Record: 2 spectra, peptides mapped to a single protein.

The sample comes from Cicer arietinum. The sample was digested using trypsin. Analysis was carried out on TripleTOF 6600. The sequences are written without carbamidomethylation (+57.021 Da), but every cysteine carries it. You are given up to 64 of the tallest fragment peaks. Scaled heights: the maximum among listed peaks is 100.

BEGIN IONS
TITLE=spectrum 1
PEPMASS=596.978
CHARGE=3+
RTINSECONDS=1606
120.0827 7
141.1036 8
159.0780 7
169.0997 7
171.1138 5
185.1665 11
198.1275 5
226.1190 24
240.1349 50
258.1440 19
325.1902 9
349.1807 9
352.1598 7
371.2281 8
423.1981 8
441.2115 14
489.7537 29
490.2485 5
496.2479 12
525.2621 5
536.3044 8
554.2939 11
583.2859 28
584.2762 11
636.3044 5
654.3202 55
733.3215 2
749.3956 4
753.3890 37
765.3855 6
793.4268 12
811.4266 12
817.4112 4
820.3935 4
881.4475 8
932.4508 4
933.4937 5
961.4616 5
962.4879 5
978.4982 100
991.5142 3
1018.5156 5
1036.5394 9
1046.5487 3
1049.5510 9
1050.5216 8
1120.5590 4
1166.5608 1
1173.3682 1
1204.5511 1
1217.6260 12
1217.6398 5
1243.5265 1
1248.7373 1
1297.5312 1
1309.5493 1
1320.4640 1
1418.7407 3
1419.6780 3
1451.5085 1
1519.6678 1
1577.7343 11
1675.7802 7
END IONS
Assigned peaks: 349.18 (y3 +SSR); 496.25 (y4 +F); 583.29 (y5 +S); 654.32 (y6 +A); 753.39 (y7 +V); 881.45 (y8 +Q); 978.50 (y9 +P); 489.75 (y9(2+)); 1120.56 (y11 +AA); 1217.63 (y12 +P); 159.08 (b2 +GT); 258.14 (b3 +V); 371.23 (b4 +I); 811.43 (b10); 1036.54 (b12 +PQ); 636.30 (y6-H2O); 961.46 (y9-NH3); 240.13 (b3-H2O); 554.29 (b7-H2O); 793.43 (b10-H2O); 1018.52 (b12-H2O); 171.11 (int IG); 226.12 (int PQ); 120.08 (immonium F)
Peptide call: GTVIGGSPAAPQVASFSSR
Certainty: firm

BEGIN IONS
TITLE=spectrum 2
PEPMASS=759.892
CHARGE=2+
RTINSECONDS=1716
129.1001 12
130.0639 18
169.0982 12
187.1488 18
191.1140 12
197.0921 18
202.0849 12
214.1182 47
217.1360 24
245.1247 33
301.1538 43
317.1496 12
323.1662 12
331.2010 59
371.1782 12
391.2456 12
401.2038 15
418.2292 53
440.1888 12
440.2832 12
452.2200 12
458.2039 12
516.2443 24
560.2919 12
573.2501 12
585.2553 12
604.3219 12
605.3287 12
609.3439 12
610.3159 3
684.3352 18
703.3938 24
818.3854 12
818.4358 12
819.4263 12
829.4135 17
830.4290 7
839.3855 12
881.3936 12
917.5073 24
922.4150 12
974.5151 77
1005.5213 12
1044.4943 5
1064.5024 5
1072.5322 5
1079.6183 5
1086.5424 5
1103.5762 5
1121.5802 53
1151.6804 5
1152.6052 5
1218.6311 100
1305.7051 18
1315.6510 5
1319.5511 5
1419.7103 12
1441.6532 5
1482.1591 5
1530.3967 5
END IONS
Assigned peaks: 331.20 (y3 +PSK); 418.23 (y4 +S); 604.32 (y6 +SV); 703.39 (y7 +V); 818.44 (y8 +D); 917.51 (y9 +V); 974.52 (y10 +G); 1121.58 (y11 +F); 1218.63 (y12 +P); 1419.71 (y14 +NS); 214.12 (b2 +VN); 301.15 (b3 +S); 401.20 (y4-NH3); 1103.58 (y11-H2O); 197.09 (b2-NH3); 585.26 (b6-NH3); 684.34 (b7-NH3); 516.24 (int PFGVD)
Peptide call: VNSPFGVDVSVSPSK
Certainty: firm

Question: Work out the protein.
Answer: Subtilisin-like protease SBT1.4 (LOC101496818, A0A1S2YVA7).

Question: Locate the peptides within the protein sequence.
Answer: GTVIGGSPAAPQVASFSSR (474-492), VNSPFGVDVSVSPSK (699-713).

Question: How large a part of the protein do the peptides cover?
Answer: 34/769 residues (4%).